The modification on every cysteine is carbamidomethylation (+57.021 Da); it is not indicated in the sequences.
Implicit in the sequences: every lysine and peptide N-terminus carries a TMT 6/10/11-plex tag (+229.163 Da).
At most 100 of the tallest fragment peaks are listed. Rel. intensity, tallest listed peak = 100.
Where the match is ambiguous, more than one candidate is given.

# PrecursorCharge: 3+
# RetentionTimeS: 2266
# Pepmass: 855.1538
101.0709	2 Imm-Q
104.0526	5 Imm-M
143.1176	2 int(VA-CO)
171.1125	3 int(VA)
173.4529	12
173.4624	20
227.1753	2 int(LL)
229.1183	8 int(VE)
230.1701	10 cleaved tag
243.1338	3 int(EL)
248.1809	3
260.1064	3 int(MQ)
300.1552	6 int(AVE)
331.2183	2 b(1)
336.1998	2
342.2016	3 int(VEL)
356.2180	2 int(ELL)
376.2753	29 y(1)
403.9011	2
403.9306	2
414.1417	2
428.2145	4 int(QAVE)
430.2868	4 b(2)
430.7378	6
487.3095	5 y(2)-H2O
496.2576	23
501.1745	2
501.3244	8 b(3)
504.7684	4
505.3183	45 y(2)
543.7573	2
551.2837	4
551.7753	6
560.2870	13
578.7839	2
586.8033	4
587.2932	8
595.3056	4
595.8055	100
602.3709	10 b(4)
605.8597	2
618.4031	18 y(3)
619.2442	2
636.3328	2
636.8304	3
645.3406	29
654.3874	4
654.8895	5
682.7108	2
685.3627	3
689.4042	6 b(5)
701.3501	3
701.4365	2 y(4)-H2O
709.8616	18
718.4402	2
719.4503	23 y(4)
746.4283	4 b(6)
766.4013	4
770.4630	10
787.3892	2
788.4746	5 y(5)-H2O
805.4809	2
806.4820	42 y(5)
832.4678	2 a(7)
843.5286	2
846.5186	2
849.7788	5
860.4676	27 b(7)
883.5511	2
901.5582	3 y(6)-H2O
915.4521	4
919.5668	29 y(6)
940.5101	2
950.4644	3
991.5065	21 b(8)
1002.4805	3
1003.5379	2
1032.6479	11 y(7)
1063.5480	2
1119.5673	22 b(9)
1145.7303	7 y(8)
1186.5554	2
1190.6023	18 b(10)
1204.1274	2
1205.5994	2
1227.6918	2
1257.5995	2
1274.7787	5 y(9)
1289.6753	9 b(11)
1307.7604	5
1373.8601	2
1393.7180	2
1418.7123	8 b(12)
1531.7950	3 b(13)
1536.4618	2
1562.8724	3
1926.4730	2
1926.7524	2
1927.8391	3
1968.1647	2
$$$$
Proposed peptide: TVATSGNMQAVELLLSTLEK (confidence 99%)
Modifications: only the fixed ones | Calculated monoisotopic mass: 2562.4344 Da | Backbone bonds with an ion: 19 of 19 | Protein match: Interferon-induced helicase C domain-containing protein 1 (IFIH1, Q9BYX4) | Order not fixed by the main ion series: none

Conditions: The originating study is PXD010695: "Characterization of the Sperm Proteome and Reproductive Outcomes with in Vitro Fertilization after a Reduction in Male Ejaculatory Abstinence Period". Source species: Homo sapiens. Recorded for this sample: material: sperm from semen; clinical group: normal. Digested with trypsin. The mass spectrometer used was Orbitrap Fusion, with HCD as the fragmentation method.